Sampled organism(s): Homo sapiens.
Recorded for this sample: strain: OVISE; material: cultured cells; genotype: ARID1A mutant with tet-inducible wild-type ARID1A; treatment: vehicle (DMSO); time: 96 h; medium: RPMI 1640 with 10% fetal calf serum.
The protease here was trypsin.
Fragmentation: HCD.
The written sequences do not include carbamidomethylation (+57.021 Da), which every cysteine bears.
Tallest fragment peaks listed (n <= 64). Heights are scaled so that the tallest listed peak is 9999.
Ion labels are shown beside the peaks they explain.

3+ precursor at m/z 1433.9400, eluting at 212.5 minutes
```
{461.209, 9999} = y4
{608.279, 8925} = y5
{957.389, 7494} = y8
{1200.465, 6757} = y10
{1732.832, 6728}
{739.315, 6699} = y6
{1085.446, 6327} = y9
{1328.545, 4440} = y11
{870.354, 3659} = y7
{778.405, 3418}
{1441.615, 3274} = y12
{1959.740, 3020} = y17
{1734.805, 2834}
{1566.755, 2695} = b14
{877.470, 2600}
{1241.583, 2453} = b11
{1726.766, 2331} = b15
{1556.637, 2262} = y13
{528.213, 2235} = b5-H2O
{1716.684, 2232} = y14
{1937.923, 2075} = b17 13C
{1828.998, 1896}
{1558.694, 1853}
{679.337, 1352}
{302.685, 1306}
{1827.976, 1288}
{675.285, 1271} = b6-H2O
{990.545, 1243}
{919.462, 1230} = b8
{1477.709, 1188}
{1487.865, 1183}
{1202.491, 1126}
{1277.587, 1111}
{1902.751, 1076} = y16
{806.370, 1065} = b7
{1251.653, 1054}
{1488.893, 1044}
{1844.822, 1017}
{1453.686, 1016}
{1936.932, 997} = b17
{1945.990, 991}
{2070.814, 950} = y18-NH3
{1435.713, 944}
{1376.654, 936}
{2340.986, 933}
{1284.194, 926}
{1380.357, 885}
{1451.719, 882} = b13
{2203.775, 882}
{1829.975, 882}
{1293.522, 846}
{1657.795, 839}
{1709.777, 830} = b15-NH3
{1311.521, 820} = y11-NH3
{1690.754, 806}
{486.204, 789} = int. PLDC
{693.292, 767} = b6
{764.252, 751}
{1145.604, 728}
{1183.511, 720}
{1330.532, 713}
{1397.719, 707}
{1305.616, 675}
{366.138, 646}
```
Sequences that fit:
  EGVMEFLLANHPLDCPICDQGGECDLQDQSMMFGNDR isolated at M+1 [good]
Explained intensity: 65%
Cleavages seen: 21 of 36
Species: Homo sapiens
Observed mass: 4298.798 Da (M+1 peak)
Order not shown by the fragments: E1-F6, A9-H11, P12-L13, P16-I17, C18-Q20, G22-E23, G34-R37